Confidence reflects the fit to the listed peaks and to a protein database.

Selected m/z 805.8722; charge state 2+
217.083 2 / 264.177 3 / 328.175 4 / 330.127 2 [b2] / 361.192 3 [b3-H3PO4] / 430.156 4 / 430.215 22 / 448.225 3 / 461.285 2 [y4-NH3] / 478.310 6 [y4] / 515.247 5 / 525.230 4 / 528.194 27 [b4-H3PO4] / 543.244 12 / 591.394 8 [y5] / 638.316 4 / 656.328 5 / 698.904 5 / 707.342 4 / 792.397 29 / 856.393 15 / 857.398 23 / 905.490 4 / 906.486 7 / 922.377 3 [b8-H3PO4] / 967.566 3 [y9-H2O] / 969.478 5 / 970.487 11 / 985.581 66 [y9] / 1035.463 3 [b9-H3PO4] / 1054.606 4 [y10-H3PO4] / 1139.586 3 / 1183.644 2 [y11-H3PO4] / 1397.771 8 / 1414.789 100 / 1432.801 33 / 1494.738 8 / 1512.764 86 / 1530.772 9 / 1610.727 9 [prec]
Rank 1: R(+6.02)S(+79.97)ES(+79.97)PPAELPSLR(+6.02), probability 90%
Modifications: a heavy SILAC label on R1, phosphorylation on S2, phosphorylation on S4 and a heavy SILAC label on R13; Chemical formula: C49[13C]12H105N19O27P2; Monoisotopic mass: 1609.7305 Da; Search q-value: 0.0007

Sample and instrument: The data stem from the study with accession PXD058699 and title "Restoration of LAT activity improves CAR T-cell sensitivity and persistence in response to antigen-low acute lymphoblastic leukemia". The sample originates from Homo sapiens. Peptides were produced with trypsin as the protease. These spectra were measured on Q Exactive HF-X. Multiply charged fragments may be listed at their singly charged m/z, since the data were charge-deconvoluted.